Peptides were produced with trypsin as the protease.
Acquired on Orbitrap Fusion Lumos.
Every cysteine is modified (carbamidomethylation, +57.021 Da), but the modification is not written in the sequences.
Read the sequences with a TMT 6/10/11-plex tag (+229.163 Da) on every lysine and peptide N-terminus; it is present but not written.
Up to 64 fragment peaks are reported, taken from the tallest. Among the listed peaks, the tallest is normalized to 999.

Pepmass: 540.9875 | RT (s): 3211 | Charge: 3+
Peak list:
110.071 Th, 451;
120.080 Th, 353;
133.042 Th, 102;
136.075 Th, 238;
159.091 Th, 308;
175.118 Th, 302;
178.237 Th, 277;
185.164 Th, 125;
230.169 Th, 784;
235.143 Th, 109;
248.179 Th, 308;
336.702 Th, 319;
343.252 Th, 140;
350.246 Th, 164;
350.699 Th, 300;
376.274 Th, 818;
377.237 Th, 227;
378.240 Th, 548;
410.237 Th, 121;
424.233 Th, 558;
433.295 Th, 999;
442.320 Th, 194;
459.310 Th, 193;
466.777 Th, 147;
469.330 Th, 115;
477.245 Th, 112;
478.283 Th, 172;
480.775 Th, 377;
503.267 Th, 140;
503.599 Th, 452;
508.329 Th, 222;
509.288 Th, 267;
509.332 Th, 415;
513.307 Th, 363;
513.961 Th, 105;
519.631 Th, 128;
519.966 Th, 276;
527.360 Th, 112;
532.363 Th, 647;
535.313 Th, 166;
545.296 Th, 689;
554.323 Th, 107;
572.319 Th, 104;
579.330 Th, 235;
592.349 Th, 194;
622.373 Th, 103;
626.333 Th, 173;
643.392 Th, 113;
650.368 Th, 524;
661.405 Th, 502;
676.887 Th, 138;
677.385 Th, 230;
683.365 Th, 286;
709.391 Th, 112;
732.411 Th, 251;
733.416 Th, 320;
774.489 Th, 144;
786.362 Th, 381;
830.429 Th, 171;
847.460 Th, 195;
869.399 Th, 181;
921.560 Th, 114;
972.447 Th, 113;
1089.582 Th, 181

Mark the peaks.
  376.274 y1 +K
  433.295 y2 +G
  532.363 y3 +V
  661.405 y4 +E
  774.489 y5 +L
  921.560 y6 +F
  350.699 b4^2
  847.460 b5 +F
  424.233 b5^2
  480.775 b6^2 +L
  1089.582 b7 +E
  545.296 b7^2
  643.392 y4-H2O
  554.323 b3-NH3
  683.365 b4-NH3
  830.429 b5-NH3
  535.313 parent-NH3^3
  120.080 Imm-F
  230.169 cleaved tag

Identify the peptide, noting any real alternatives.
RANEFLEVGK
Certainty: confident, 99%

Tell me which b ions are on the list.
b4, b5, b6 and b7.

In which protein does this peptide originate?
Eukaryotic translation initiation factor 3 subunit A (EIF3A, A0ABI7WQT7), residues 14 to 23.

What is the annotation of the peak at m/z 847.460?
m/z 847.460 is identified as b5, representing the first 5 residues (RANEF), charge 1+.